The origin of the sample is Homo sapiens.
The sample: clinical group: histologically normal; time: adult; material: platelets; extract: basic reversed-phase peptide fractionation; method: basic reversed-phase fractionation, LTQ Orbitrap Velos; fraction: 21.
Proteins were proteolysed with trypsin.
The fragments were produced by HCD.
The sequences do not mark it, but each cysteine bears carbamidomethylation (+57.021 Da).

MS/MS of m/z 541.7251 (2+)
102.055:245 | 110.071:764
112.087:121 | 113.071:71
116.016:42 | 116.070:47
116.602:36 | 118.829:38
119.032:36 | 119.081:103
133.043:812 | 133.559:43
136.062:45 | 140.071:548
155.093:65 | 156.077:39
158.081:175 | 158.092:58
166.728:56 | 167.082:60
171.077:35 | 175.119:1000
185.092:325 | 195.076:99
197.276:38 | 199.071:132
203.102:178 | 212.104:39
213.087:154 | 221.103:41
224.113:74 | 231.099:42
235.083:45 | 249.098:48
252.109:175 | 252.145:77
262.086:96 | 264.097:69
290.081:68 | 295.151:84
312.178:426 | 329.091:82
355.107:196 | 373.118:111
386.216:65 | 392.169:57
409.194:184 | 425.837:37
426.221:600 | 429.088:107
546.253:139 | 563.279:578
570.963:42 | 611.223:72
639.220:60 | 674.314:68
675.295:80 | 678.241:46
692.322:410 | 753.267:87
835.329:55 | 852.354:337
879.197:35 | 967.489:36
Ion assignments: a1 = 102.06 | imm(H) = 110.07 | imm(R-NH3) = 112.09 | imm(C(cam)) = 133.04 | y1-NH3 = 158.09 | y1 = 175.12 | a2 = 203.10 | b2-H2O = 213.09 | HN-CO internal = 224.11 | b2 = 231.10 | HN internal = 252.11 | TC internal = 262.09 | CE internal = 290.08 | y2-NH3 = 295.15 | y2 = 312.18 | b3-H2O = 373.12 | y3-NH3 = 409.19 | y3 = 426.22 | y4-NH3 = 546.25 | y4 = 563.28 | b5-H2O = 639.22 | y5-H2O = 674.31 | y5-NH3 = 675.30 | y5 = 692.32 | b6-H2O = 753.27 | y6-NH3 = 835.33 | y6 = 852.35
Suggested sequence: ETCEHNHR
Assignment confidence: confident
Mods: only the fixed ones; Calculated monoisotopic mass: 1081.4359 Da; Mass error: -0.3 ppm; Matched intensity: 69%; Cleavages seen: 6 of 7; From protein: Nidogen-2 (NID2, Q14112); Precursor neutral mass: 1081.436 Da; Residues the ladder does not order: E1-T2